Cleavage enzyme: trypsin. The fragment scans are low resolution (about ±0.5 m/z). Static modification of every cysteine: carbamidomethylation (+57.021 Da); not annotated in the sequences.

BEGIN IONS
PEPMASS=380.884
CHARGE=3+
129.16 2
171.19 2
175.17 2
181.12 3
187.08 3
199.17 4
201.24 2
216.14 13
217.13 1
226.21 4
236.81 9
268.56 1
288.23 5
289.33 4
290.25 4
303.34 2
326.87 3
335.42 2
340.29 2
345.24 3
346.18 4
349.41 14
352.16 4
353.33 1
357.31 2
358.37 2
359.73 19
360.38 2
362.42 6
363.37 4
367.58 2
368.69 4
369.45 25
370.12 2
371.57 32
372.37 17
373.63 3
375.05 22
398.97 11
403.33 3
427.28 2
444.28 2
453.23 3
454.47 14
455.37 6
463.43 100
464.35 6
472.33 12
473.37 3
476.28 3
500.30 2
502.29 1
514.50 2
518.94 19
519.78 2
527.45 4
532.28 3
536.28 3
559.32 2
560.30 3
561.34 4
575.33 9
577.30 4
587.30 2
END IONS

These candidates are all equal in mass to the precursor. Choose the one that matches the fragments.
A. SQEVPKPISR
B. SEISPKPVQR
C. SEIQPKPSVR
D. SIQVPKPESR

Final answer: A, SQEVPKPISR. Compare the matched b and y ions: 12 for A, 8 for B, 4 for C and 5 for D.

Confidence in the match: 98%
Ion assignments: 175.17 (y1), 472.33 (y4), 236.81 (y4 2+), 349.41 (y6 2+), 398.97 (y7 2+), 463.43 (y8 2+), 527.45 (y9 2+), 216.14 (b2), 345.24 (b3), 444.28 (b4), 454.47 (y8-H2O 2+ or y4-H2O), 473.37 (y4 M+1)